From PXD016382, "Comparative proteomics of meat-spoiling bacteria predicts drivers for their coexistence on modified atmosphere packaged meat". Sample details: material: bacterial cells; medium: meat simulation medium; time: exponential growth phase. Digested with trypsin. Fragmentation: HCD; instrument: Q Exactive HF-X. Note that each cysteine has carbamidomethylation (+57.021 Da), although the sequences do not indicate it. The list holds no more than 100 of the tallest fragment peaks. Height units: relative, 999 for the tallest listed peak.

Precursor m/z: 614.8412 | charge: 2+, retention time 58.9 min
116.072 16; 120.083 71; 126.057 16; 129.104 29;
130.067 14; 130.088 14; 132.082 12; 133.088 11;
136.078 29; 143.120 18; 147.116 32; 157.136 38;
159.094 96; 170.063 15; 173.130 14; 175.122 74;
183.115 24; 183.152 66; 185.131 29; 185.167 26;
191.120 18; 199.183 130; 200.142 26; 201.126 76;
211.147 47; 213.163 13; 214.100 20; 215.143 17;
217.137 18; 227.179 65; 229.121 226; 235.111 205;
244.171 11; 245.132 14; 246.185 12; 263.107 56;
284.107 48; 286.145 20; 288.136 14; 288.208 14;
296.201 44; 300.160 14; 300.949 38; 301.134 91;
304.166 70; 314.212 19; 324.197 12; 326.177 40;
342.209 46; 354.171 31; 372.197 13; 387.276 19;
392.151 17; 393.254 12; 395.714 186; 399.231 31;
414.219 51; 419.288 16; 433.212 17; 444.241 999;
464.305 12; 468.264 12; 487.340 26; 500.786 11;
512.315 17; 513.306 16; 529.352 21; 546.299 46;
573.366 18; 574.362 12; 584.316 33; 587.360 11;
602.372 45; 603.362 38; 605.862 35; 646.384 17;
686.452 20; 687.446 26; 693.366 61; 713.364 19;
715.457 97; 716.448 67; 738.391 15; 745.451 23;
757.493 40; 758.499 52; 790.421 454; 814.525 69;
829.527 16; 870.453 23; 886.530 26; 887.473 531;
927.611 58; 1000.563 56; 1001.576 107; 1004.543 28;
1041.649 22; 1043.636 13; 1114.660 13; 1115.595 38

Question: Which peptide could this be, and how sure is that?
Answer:
1. LDLPPFLEER	0.99

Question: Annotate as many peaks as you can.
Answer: {"y1 +R": 175.122, "y2 +E": 304.166, "y3 +E": 433.212, "y4 +L": 546.299, "y5 +F": 693.366, "y6 +P": 790.421, "y6(2+)": 395.714, "y7 +P": 887.473, "y7(2+)": 444.241, "y8 +L": 1000.563, "y8(2+)": 500.786, "y9 +D": 1115.595, "b2 +LD": 229.121, "b3 +L": 342.209, "y7-NH3": 870.453, "b3-H2O": 324.197, "a2": 201.126, "a3": 314.212, "int LP-CO": 183.152, "int LP": 211.147, "int PF-CO": 217.137, "int PF": 245.132, "int DLP": 326.177, "int PPFLE": 584.316, "int PPFLEE": 713.364, "immonium F": 120.083}
Probably mixed in: ILGDIIISIDR, 2+, precursor 614.38. Ions: b2 227.179, b4 399.231, b5 512.315, y7 829.527, y9 1001.576, y10 1114.660